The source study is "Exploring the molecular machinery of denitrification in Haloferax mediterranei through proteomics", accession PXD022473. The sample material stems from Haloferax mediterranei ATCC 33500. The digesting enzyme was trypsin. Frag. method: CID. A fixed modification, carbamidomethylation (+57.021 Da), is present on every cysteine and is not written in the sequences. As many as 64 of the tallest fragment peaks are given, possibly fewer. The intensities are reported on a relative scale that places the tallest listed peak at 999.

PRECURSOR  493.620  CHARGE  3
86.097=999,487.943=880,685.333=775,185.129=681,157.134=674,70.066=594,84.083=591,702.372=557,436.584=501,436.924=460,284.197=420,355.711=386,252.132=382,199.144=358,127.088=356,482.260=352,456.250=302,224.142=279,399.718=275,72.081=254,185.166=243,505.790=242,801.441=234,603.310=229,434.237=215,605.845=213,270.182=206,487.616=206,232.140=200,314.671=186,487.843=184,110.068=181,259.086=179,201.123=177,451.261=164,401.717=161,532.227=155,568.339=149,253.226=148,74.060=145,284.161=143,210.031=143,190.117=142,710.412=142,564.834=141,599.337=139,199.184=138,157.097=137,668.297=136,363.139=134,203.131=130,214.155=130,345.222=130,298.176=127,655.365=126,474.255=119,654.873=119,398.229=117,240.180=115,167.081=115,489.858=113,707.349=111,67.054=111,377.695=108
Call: K[+43.0058]PSIVLIGGTHTGR - speculative, 25%; none of these - fair, 75%
Neutral mass: 1477.838 Da
Fragment matches:
86.097  imm L/I
487.943  precursor-NH3 3+
685.333  y7
70.066  imm P
436.584  y13 3+
284.197  LIG internal
252.132  b2-NH3
456.250  y9 2+
399.718  y8 2+
72.081  imm V
505.790  y10 2+
605.845  y12 2+
487.616  precursor-H2O 3+
232.140  y2
110.068  imm H
451.261  b4-H2O
568.339  b5
74.060  imm T
564.834  b11-H2O 2+
668.297  y7-NH3
298.176  PSI internal